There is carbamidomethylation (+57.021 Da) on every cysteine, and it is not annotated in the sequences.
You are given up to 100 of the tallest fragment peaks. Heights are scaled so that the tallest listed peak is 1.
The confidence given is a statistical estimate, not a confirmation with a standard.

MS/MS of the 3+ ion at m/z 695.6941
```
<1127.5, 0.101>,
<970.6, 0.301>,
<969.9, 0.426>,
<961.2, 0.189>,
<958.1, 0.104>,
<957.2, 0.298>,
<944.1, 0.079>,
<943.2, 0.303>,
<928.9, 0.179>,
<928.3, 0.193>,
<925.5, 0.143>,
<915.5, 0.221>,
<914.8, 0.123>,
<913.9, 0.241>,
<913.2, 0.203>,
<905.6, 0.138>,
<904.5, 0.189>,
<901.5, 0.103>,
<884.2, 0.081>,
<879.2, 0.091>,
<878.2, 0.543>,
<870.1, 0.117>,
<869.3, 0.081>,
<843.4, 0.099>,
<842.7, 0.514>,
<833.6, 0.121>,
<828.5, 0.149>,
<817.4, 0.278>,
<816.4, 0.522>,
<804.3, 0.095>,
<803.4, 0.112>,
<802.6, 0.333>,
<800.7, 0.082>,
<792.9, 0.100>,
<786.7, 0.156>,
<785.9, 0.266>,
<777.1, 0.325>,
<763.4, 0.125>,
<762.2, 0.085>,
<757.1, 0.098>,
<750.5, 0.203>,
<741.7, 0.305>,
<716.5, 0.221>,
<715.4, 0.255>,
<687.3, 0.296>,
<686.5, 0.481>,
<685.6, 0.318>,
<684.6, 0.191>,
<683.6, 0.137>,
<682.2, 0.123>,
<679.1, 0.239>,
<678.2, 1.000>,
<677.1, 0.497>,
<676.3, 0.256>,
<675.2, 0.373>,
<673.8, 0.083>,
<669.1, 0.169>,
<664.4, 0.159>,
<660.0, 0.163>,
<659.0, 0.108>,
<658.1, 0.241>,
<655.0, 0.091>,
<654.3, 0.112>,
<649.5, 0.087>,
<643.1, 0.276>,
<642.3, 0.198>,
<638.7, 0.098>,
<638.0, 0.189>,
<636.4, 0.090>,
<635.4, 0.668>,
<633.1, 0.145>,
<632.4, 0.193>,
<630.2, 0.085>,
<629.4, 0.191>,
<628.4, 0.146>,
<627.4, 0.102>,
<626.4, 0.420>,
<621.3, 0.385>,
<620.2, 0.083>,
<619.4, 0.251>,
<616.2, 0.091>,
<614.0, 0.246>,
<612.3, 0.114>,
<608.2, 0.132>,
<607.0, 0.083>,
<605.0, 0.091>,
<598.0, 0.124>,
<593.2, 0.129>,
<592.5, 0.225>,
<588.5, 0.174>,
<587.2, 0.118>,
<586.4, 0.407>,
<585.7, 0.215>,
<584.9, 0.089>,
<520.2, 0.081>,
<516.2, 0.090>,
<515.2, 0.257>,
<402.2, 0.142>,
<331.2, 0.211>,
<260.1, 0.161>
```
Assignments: 260.1 [y2], 331.2 [y3], 402.2 [y4], 515.2 [y5], 586.4 [y6], 715.4 [y7], 816.4 [y8], 915.5 [y9], 588.5 [y11^2+], 957.2 [y18^2+], 520.2 [b10^2+], 585.7 [b11^2+], 635.4 [b12^2+], 685.6 [b13^2+], 750.5 [b14^2+], 785.9 [b15^2+], 842.7 [b16^2+], 878.2 [b17^2+], 969.9 [b19^2+], 626.4 [b12-H2O^2+], 516.2 [y5 13C], 587.2 [y6 13C], 817.4 [y8 13C]
Suggested sequence: ATPAHPTYAEMVTEAIAALK - 0.99
Calculated mass: 2084.0612 Da | Share of listed intensity explained: 33% | Bonds covered: 12 of 19 | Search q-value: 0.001

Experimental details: Only two runs are present: one labelled as a control and one labelled 'PDSSalt', probably a salt treatment or a different sample type. Digestion of the proteins employed trypsin. Fragmented by CID. The fragment scans are low resolution (about ±0.5 m/z).